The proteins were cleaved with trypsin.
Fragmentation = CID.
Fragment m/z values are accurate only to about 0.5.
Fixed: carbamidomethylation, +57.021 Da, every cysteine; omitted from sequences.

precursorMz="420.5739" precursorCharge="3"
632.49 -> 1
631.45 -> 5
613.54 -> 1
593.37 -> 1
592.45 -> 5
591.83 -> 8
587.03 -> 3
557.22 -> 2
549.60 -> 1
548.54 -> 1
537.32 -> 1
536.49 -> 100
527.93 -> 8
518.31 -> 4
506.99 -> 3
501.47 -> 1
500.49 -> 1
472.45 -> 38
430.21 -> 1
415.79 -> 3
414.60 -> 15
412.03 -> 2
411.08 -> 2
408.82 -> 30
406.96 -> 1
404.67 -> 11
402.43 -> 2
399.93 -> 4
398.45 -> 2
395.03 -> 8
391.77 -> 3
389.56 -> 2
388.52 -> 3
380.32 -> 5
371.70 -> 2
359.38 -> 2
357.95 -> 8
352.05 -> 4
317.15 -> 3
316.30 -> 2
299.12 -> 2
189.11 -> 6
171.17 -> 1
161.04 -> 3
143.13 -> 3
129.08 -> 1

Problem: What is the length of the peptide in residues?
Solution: The peptide has 12 residues.

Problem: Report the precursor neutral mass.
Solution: Neutral mass = 3 × (m/z − 1.00728) = 1258.700 Da.

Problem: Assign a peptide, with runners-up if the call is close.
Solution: STQIAQLGRASK
P(correct): 99%

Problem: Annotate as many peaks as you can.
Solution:
m/z 161.04: a2
m/z 189.11: b2
m/z 299.12: b3-H2O
m/z 317.15: b3
m/z 380.32: y7^2
m/z 414.60: precursor-H2O^3
m/z 472.45: y9^2
m/z 518.31: y5
m/z 536.49: y10^2
m/z 587.03: y11^2
m/z 631.45: y6
m/z 632.49: y6+i

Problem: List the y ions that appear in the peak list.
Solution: y5, y6, y7, y9, y10 and y11.

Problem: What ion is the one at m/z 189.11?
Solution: The peak at m/z 189.11 is assigned to b2, which represents the first 2 residues (ST), charge 1+.

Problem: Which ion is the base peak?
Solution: Peak at m/z 536.49, assigned y10^2: the last 10 residues (QIAQLGRASK), charge 2+.

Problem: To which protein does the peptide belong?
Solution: Chaperonin GroEL (groEL, P28598), residues 309 to 320.